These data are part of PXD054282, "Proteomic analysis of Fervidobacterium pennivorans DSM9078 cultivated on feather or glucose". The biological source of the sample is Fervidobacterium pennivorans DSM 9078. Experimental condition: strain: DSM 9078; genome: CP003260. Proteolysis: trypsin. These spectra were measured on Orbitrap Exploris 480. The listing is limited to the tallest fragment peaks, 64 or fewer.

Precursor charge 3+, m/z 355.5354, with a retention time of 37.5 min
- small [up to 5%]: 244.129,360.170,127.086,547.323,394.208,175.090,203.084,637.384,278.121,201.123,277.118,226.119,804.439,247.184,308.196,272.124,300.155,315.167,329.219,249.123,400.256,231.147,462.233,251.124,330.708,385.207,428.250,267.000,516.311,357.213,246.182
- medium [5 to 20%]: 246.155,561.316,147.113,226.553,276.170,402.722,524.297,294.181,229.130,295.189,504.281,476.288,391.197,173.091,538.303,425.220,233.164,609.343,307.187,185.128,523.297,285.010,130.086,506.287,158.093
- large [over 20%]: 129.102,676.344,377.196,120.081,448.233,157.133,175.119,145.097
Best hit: IFKDIAMAR
Confidence: 0.99
Alternatives: -
Modified residues: none
Molecular formula: C48H81N13O12S
Cleavages seen: 7 of 8
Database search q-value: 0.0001
From protein: ABC-type dipeptide/oligopeptide/nickel transport system, permease component (Ferpe_1460, H9UDD6)
Location: 428-436
Protein's organism: Fervidobacterium pennivorans
Neutral mass: 1063.584 Da
Interpreted peaks:
676.34 y6
377.20 y3
120.08 Imm-F
448.23 y4
157.13 internal IA-28
175.12 y1
246.16 y2
561.32 y5
276.17 internal FK
402.72 y7(2+)
229.13 y2-17
504.28 b4
476.29 a4
391.20 internal FKD
233.16 a2
185.13 internal IA
158.09 y1-17
244.13 b4-17(2+)
360.17 y3-17
394.21 y7-17(2+)
175.09 internal AM-28
203.08 internal AM
226.12 y6(3+)
804.44 y7
300.16 internal DIA
428.25 internal KDIA
357.21 internal KDI